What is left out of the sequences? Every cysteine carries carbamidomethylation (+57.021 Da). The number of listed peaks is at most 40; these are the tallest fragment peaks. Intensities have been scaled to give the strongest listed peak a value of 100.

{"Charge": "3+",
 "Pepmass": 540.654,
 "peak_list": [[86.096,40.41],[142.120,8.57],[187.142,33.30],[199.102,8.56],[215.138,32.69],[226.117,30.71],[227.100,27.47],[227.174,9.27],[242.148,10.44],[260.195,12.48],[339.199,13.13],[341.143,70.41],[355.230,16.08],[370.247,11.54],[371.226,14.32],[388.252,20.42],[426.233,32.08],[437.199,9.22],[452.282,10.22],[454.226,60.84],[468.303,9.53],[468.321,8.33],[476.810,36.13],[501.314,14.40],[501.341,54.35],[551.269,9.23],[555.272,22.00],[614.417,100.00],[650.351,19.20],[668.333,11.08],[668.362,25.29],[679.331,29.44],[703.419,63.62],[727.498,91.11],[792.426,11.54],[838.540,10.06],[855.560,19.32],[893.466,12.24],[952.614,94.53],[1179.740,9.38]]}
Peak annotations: 260.195 y2; 388.252 y3; 501.341 y4; 614.417 y5; 727.498 y6; 855.560 y7; 952.614 y8; 476.810 y8(2+); 1179.740 y10; 703.419 y12(2+); 215.138 b2; 555.272 b5; 668.362 b6; 893.466 b8; 371.226 y3-17; 838.540 y7-17; 468.303 y8-17(2+); 650.351 b6-18; 187.142 a2; 226.117 internal PQ; 227.100 internal PE; 227.174 internal IL; 242.148 internal QI; 339.199 internal LPQ; 341.143 internal PEN; 355.230 internal QIL; 452.282 internal LPQI; 454.226 internal PENL; 86.096 Imm-L/I
Peptide call: ITPENLPQILLQLK - 99%
Modified residues: none | Formula: C75H130N18O21 | Order not shown by the fragments: I1-T2, P3-E4, L13-K14

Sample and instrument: Derived from Homo sapiens. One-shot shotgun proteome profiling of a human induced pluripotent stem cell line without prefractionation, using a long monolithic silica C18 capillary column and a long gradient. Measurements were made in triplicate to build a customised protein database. The sample: strain: 201B7 induced pluripotent stem cell line (passage 32); material: cell lysate tryptic digest. The proteins had been digested by trypsin. MS instrument: TripleTOF 5600.